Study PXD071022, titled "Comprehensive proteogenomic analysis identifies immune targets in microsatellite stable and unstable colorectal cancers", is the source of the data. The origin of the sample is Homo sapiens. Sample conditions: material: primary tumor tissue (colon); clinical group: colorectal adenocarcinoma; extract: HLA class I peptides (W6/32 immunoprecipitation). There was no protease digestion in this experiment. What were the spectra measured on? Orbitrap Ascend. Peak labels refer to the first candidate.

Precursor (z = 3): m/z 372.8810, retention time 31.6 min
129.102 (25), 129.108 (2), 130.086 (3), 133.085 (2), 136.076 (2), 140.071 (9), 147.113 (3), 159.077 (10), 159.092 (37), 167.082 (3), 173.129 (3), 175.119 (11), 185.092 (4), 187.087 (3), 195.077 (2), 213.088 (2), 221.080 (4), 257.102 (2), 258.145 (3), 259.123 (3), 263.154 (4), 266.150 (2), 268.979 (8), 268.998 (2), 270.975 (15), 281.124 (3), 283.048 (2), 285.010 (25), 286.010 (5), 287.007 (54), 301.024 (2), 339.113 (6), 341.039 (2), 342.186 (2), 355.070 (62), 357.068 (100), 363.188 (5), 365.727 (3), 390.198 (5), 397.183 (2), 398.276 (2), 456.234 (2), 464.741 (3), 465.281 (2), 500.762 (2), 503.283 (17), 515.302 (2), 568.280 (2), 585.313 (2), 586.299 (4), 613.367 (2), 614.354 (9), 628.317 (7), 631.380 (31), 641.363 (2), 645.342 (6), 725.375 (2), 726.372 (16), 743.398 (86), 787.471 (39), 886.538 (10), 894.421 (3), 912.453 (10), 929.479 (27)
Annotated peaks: 147.113 (y1) | 390.198 (y3) | 503.283 (y4) | 631.380 (y5) | 365.727 (y6²⁺) | 787.471 (y7) | 886.538 (y8) | 614.354 (b6) | 129.102 (y1-H2O) | 130.086 (y1-NH3) | 258.145 (y2-H2O) | 187.087 (y3-NH3²⁺) | 613.367 (y5-H2O) | 213.088 (b2-H2O)
Best hit: ETVGVKINEK - high
Modifications: none
Molecular formula: C48H85N13O17
Precursor mass error: +2.3 ppm
Intensity explained: 21%
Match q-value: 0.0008
From protein: Thioredoxin reductase 1, cytoplasmic (TXNRD1, Q16881)
Residues: 453-462
Observed mass: 1115.621 Da
Stretches of unproven order: E1-T2, N8-E9